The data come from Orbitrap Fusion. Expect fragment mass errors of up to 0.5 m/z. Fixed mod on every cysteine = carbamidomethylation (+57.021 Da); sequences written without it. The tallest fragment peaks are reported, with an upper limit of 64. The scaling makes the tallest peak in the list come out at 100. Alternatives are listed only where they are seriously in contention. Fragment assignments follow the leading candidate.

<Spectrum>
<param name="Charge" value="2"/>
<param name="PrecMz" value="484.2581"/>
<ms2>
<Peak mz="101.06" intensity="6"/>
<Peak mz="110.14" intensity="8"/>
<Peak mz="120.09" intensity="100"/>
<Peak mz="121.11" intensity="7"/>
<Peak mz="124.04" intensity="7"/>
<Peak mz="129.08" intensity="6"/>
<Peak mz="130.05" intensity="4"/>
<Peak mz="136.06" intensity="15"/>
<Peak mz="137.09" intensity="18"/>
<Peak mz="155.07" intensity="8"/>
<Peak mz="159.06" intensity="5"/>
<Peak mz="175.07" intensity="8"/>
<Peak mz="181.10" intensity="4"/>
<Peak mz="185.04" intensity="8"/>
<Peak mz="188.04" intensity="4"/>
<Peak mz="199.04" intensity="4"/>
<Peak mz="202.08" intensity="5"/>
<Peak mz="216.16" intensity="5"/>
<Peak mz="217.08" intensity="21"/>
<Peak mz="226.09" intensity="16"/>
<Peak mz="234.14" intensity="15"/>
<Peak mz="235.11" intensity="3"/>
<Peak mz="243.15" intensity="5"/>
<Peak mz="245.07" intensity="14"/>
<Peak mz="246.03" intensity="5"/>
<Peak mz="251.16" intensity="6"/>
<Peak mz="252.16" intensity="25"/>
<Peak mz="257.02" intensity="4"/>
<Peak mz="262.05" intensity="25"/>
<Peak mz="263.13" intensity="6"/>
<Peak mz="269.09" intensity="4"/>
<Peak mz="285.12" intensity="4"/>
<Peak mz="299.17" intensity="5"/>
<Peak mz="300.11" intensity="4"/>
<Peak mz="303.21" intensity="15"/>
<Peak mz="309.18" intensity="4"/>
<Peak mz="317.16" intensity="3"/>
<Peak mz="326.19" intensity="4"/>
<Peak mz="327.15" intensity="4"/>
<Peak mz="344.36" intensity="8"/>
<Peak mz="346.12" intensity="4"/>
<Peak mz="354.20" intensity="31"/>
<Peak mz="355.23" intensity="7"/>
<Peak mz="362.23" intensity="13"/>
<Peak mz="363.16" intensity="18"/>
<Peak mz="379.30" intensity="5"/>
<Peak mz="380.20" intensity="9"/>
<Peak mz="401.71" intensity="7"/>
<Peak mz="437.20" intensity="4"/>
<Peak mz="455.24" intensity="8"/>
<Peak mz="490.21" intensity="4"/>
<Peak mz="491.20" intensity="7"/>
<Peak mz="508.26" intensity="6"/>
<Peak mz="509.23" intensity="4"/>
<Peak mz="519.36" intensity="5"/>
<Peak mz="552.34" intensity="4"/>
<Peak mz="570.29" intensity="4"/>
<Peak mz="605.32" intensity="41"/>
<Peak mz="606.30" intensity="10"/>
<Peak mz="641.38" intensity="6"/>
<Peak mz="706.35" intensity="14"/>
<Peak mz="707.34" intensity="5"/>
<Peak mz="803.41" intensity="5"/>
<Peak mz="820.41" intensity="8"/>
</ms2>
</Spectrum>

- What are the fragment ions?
  155.07: y1 +K(+8.01) | 252.16: y2 +P | 380.20: y3 +Q | 508.26: y4 +Q | 605.32: y5 +P | 303.21: y5^2 | 706.35: y6 +T | 354.20: y6^2 | 820.41: y7 +N | 262.05: b2 +FN | 363.16: b3 +T | 137.09: y1-H2O | 362.23: y3-H2O | 490.21: y4-H2O | 491.20: y4-NH3 | 803.41: y7-NH3 | 245.07: b2-NH3 | 346.12: b3-NH3 | 570.29: b5-H2O | 234.14: a2 or y2-H2O | 606.30: y5 13C | 707.34: y6 13C

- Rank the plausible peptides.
  FNTPQQPK(+8.01)
Certainty: confident